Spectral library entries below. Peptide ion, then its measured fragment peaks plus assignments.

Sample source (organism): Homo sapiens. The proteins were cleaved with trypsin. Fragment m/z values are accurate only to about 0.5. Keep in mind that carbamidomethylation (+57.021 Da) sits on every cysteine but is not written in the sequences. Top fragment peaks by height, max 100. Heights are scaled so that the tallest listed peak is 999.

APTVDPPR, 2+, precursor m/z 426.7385
190.0 ... 11
225.1 ... 13
243.1 ... 17
270.1 ... 67 <b3>
271.1 ... 59
288.1 ... 13
296.1 ... 19
310.2 ... 14
341.2 ... 15
368.2 ... 28
387.2 ... 47
409.2 ... 10
424.3 ... 14
430.2 ... 10
467.3 ... 148 <y4-NH3>
484.2 ... 13
484.3 ... 999 <y4>
485.3 ... 238 <y4 M+1>
486.3 ... 36
492.3 ... 26
565.4 ... 20 <y5-H2O>
566.3 ... 44 <y5-NH3>
583.4 ... 375 <y5>
584.4 ... 183 <y5 M+1>
585.4 ... 41
682.5 ... 336
683.5 ... 100
684.5 ... 35
684.5 ... 11
692.4 ... 11
ID confidence: probable